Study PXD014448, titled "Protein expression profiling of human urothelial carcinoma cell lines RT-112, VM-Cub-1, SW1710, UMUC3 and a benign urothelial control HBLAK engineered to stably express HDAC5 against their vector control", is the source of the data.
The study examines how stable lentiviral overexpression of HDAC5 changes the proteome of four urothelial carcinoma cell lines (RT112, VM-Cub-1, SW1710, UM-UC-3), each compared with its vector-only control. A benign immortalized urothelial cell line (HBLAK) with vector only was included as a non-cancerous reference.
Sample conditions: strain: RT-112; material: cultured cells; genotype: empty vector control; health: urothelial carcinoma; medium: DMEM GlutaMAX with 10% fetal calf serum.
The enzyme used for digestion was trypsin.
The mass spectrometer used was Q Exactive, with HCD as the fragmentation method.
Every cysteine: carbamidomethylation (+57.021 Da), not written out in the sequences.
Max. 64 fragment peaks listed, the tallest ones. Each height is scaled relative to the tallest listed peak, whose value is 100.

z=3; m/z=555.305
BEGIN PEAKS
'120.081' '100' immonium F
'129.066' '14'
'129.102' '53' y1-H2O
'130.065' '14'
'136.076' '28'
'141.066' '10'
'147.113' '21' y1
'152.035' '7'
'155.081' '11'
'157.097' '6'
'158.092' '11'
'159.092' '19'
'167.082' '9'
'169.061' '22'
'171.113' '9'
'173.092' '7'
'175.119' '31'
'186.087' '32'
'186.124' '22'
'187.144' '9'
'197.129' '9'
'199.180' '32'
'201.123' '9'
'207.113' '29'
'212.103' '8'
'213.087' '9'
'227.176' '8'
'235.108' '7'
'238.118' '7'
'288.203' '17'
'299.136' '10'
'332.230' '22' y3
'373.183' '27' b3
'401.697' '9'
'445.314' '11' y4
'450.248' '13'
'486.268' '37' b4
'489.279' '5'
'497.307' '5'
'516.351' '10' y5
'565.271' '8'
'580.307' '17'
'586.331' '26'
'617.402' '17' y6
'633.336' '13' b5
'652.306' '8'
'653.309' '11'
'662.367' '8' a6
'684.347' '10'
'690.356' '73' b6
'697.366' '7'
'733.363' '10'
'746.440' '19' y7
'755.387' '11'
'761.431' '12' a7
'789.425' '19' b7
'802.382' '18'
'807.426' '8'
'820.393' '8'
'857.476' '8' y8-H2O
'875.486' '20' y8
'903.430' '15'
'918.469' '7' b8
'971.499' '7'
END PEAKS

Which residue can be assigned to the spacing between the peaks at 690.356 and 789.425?
Measured gap 99.069 versus residue mass 99.068: a match to valine (V).

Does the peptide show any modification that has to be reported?
No modification to report.

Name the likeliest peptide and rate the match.
RTDIFGVEETAIGKK (0.99)